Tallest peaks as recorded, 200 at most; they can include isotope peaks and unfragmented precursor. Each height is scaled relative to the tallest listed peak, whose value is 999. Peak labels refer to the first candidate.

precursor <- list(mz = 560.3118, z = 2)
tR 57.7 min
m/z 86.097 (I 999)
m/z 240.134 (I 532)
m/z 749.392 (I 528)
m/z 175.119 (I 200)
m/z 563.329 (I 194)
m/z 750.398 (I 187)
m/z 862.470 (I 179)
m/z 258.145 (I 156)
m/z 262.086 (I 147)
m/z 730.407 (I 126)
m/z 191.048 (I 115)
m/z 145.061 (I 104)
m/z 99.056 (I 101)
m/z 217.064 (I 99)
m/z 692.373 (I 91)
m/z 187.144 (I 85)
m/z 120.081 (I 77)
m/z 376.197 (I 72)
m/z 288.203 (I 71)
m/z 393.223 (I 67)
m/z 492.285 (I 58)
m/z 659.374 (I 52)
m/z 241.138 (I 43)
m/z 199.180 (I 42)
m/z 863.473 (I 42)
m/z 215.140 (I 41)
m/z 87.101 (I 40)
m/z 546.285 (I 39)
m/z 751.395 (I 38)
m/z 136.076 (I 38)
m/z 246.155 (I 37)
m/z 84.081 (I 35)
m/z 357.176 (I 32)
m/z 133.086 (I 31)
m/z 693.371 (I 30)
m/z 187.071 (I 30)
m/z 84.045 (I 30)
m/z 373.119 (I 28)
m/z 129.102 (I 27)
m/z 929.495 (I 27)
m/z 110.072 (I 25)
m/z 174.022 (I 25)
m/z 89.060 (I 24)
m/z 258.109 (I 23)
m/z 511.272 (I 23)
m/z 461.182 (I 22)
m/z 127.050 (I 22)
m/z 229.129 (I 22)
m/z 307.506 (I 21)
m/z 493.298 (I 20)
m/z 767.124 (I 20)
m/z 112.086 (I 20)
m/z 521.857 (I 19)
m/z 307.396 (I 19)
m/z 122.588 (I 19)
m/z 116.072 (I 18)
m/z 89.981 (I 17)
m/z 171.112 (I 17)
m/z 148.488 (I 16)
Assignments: immonium E-H2O (84.045), immonium L/I (86.097), immonium L/I 13C (87.101), immonium R-NH3 (112.086), immonium F (120.081), b1 (145.061), internal IG (171.112), y1 (175.119), internal GE (187.071), y2-NH3 (229.129), b2-H2O (240.134), b2-H2O 13C (241.138), y2 (246.155), internal GEA (258.109), b2 (258.145), internal GEAV (357.176), y3-NH3 (376.197), y3 (393.223), y4 (492.285), y5 (563.329), y6 (692.373), y6 13C (693.371), y7 (749.392), y7 13C (750.398), y7 13C2 (751.395), y8 (862.470), y8 13C (863.473)
Best hit: (carb)-TLIGEAVFAR
How sure: confident
Mods: carbamylation on the N-terminus
Chemical formula: C50H82N14O15
Error: +0.6 ppm
Bond coverage: 9 of 9
Source protein: 6-phosphogluconate dehydrogenase, decarboxylating (PGD, P52209)
Protein positions: 279-288
Taxon: Homo sapiens

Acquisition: Origin (species): Homo sapiens. Conditions of this sample: material: lung tissue; clinical group: adjacent non-tumor lung; method: label-free LC-MS/MS, Q Exactive, basic reversed-phase fractionation; fraction: bRPLC fraction 11. The data were collected using HCD fragmentation.